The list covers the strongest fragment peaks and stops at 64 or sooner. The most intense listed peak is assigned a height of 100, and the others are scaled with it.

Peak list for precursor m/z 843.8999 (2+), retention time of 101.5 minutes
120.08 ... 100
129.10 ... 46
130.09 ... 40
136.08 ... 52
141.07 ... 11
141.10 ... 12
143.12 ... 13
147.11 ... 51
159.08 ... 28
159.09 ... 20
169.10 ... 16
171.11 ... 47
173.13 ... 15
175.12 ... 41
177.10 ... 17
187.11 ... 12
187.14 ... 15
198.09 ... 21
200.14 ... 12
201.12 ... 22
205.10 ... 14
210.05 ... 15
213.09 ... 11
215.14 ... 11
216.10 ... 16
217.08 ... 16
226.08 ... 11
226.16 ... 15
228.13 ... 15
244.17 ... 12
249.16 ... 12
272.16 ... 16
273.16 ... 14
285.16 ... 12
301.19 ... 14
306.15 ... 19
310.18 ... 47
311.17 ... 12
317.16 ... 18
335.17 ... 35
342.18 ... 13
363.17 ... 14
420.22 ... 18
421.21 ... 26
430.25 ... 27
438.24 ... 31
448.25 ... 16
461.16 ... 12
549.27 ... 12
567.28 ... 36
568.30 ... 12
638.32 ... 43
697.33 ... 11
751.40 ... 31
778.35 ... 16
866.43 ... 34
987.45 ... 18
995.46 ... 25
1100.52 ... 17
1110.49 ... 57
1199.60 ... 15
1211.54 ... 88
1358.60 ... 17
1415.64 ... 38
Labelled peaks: {"imm. F": 120.08, "y1-H2O+": 129.10, "y1-NH3+": 130.09, "imm. Y": 136.08, "GT-H2O internal": 141.07, "a2+": 143.12, "y1+": 147.11, "GT internal": 159.08, "b2+": 171.11, "GF-CO internal": 177.10, "GTG-H2O internal": 198.09, "GF internal": 205.10, "GTG internal": 216.10, "TD internal": 217.08, "a3+": 244.17, "b3+": 272.16, "TGF internal": 306.15, "y2+": 310.18, "b4-H2O+": 311.17, "GTGF internal": 363.17, "y3-H2O+": 420.22, "y3-NH3+": 421.21, "y3+": 438.24, "y4-H2O+": 549.27, "y4+": 567.28, "y5+": 638.32, "y6+": 751.40, "y14-H2O++": 778.35, "y7+": 866.43, "y8+": 995.46, "y9+": 1110.49, "y10+": 1211.54, "y11+": 1358.60, "y12+": 1415.64}
Shortlist: {"IGTGFTDEDLAEQYK": "99%"}
PTMs: none
Molecular formula: C74H111N17O28
Protein: DNA ligase 1 (lig-1, Q27474)
Position in protein: 515-529
Protein's organism: Caenorhabditis elegans
Measured neutral mass: 1685.785 Da
Probably mixed in: LNNM[Oxidation]VLFDQATYDK [z=2] - b2+ 228.13, b3+ 342.18, y8+ 987.45, y9+ 1100.52, y10+ 1199.60

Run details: Species listed for the study: Caenorhabditis elegans and Homo sapiens. Proteolysis was carried out with trypsin. For these measurements the instrument was Q Exactive HF and fragmentation was done by HCD.